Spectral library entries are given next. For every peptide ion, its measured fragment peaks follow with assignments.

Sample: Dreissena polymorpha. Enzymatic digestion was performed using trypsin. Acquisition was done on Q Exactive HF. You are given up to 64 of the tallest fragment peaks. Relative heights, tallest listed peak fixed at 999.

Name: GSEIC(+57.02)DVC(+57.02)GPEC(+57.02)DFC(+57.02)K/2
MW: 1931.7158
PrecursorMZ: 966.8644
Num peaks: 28
133.043 101 imm C(cam)
138.055 567
145.061 99 b2
168.065 136
175.119 281
186.076 100
204.086 424
214.341 442
252.109 80
256.091 598 b3-18
274.103 483 b3
276.065 148 internal-C(+57.02)D
307.143 163 y2
359.195 103 a4
375.133 159 internal-C(+57.02)DV
387.189 106 b4
389.147 100 internal-IC(+57.02)D
454.208 302 y3
569.234 241 y4
729.269 317 y5
866.267 115
955.367 457 y7
1012.383 999 y8
1155.392 303 y9-17
1172.417 916 y9
1271.481 417 y10
1386.525 157 y11
1546.543 369 y12
Est. probability: 99%

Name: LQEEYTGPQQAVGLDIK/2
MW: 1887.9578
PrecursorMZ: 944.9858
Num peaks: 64
130.086 137 y1-17
131.118 401
136.076 336 imm Y
138.055 160
147.113 304 y1
204.087 52
204.135 121
208.097 117
212.968 241
214.154 109 a2
225.123 381 b2-17
226.118 247 internal-PQ
240.097 56 internal-QE-18
241.082 263 internal-EE-18
242.150 999 b2
247.108 65 internal-YT-18
254.150 104
258.108 200 internal-QE
259.092 171 internal-EE
260.197 524 y2
265.117 131 internal-YT
271.175 48
286.140 196 internal-GLD
305.182 103
354.173 279
369.140 109 internal-QEE-18
370.123 133
371.191 429 b3
375.222 285 y3
376.150 48
385.206 60 internal-VGLD
387.151 224 internal-QEE
404.144 62 internal-EEY-18
411.198 110 internal-GPQQ
422.158 195 internal-EEY
425.214 54 internal-PQQA
455.212 50
482.233 110
487.180 67
500.237 221 b4
505.192 110
524.284 61 internal-PQQAV
545.330 847 y5
564.282 57
565.278 49
581.315 209
583.278 53
635.301 64
644.397 380 y6
715.439 415 y7
809.415 60
826.467 143 y8-17
843.487 121 y8
866.436 132
967.477 62
1068.607 529 y10
1125.626 967 y11
1205.510 50
1226.673 710 y12
1260.625 134
1372.707 49 y13-17
1389.740 370 y13
1518.771 163 y14
1647.828 240 y15
Est. probability: 99%

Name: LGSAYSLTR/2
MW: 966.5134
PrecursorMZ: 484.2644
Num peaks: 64
70.066 83
72.081 31
74.061 24 imm T
84.045 61
84.081 114
86.097 633 imm L/I
101.071 28
102.055 70
103.054 21
110.072 53
112.087 39 imm R-17
113.071 11
115.087 14
116.070 22
120.081 999
129.102 148
130.086 28
136.076 94 imm Y
143.118 39 a2
147.113 35
158.092 33 y1-17
171.113 72 b2
173.129 21
175.119 238 y1
186.091 38
197.128 35
198.088 12 internal-GSA-18
201.123 13
215.138 23
216.099 10 internal-GSA
223.108 25
225.122 10
240.134 27 b3-18
249.123 161
258.144 23 b3
259.091 12
259.139 12 y2-17
260.195 11
273.118 14
277.120 45
283.174 12
290.147 20
311.170 11 b4-18
389.249 13 y3
418.205 42
418.717 11 y8-18(2+)
476.285 91 y4
502.261 24
503.264 30
513.273 24
522.283 110
531.291 41
577.795 42
586.805 110
624.306 11
639.345 102 y5
642.320 53
651.326 81
710.382 47 y6
771.359 10
774.371 32
797.412 59 y7
836.415 13 y8-18
854.437 86 y8
Est. probability: 99%

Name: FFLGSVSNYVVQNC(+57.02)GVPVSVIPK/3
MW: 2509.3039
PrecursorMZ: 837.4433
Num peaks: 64
175.120 52
185.165 55 internal-VI-28
197.129 140 internal-VP
202.082 102 internal-SN
213.159 46 internal-VI
215.139 49
226.083 43
226.119 47
226.155 148 y2-18
228.135 127 internal-VQ
243.108 62 internal-QN
243.133 100
244.166 769 y2
260.198 123
266.150 153 internal-PVS-18
267.149 586 a2
275.080 119 internal-NC(+57.02)
278.114 50 internal-NY
284.162 190 internal-PVS
295.144 376 b2
317.126 43 internal-C(+57.02)GV
332.104 58 internal-NC(+57.02)G
337.224 52
352.124 50
355.235 151
357.251 195 y3
365.145 103 internal-SNY
365.219 384
370.240 167 y7(2+)
383.229 640 internal-VPVS
431.168 54
443.134 54
464.212 57 internal-VSNY
468.319 145
478.303 62
496.312 436 internal-PVSVI
522.302 54
533.241 45
542.205 59
543.351 250 y5
608.263 56
633.343 48 b6-18
707.334 117
739.472 999 y7
812.414 51
813.402 48
820.903 42
852.421 47 b8
895.568 250 y9
950.480 97
997.474 43 b9-18
1015.498 162 b9
1021.017 57
1055.591 156 y10
1078.513 65
1079.521 102
1096.544 57 b10-18
1097.533 45 b10-17
1121.568 66
1169.639 195 y11
1280.665 45 y12-17
1281.662 49 y12-17 iso1
1297.702 42 y12
1397.720 51
Est. probability: 99%